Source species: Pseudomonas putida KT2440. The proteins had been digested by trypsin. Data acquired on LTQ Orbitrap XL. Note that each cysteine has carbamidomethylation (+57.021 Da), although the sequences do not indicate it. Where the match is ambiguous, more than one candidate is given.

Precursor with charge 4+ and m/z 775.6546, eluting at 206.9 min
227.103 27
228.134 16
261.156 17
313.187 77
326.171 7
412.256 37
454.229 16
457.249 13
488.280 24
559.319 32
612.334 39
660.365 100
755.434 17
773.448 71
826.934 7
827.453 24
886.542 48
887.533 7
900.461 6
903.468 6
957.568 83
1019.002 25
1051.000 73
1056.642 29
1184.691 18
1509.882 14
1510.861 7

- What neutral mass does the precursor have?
  Neutral mass = 4 × (m/z − 1.00728) = 3098.589 Da.

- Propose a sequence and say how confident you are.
  AQIVAEYQQAAGDTGSPEVQVALLTANINK, confident, 98%

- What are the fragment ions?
  int. PE 227.103, int. VQ 228.134, y2 261.156, b3 313.187, int. PEV 326.171, b4 412.256, int. PEVQ 454.229, y4 488.280, y5 559.319, b6 612.334, y6 660.365, y14^2 755.434, y7 773.448, y16^2 827.453, y8 886.542, b8 903.468, y9 957.568, y10 1056.642, y11 1184.691, y14 1509.882

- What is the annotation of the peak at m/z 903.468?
  The ion at m/z 903.468 is b8, corresponding to the first 8 residues (AQIVAEYQ), charge 1+.